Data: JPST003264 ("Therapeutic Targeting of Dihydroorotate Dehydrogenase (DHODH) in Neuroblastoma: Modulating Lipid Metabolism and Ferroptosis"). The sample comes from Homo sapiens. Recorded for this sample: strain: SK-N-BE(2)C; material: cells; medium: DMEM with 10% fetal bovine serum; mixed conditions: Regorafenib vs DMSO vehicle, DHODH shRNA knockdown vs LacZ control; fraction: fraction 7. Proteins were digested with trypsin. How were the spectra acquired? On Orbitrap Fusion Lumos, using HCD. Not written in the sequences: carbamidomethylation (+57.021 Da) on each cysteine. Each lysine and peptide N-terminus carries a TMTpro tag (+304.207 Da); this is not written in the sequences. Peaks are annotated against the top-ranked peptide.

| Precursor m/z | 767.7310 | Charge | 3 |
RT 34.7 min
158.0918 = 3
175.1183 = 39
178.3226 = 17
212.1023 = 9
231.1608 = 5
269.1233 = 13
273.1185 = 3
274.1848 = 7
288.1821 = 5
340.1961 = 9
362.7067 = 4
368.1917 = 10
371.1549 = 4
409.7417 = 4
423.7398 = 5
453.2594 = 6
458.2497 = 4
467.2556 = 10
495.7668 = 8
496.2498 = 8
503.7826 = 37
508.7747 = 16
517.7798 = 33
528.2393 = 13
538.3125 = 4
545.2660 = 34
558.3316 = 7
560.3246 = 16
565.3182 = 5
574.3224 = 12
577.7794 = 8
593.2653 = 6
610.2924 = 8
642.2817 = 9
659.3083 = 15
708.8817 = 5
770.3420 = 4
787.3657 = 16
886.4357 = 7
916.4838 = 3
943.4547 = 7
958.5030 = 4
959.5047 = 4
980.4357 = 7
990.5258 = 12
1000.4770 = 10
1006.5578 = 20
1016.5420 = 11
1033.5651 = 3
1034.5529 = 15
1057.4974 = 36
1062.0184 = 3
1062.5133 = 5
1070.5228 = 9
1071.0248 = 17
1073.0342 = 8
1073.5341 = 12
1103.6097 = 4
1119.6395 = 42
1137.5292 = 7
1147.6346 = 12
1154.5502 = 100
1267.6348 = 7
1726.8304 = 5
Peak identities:
158.0918 → y1-NH3
175.1183 → y1
212.1023 → int(NP)
231.1608 → b1 2+
269.1233 → int(PGGG)
273.1185 → y2-NH3
288.1821 → b2 2+
368.1917 → int(PGGGV)
371.1549 → int(PSAD)
423.7398 → b5 2+
458.2497 → b6-H2O 2+
467.2556 → b6 2+
496.2498 → int(PGGGVQ)
508.7747 → b7-H2O 2+
517.7798 → b7 2+
528.2393 → y5-NH3
545.2660 → y5
558.3316 → b2-NH3
565.3182 → b8-H2O 2+
574.3224 → b8 2+
577.7794 → y12 2+
642.2817 → y6-NH3
659.3083 → y6
770.3420 → y7-NH3
787.3657 → y7
886.4357 → y8
916.4838 → b6-NH3
943.4547 → y9
1000.4770 → y10
1006.5578 → a7
1016.5420 → b7-H2O
1034.5529 → b7
1057.4974 → y11
1119.6395 → a8
1137.5292 → y12-NH3
1147.6346 → b8
1154.5502 → y12
1267.6348 → y13
1726.8304 → y18
Candidates, best first:
  RNPSSSTLPGGGVQNPSADR [very high, 99%]
Precursor mass error: -3.6 ppm
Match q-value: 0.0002
Protein: ADP-ribosylation factor-binding protein GGA2 (GGA2, Q9UJY4)
Protein positions: 397-416
Taxon: Homo sapiens
Observed mass: 2300.171 Da
Residues whose order the peaks leave open: P3-S5, P16-D19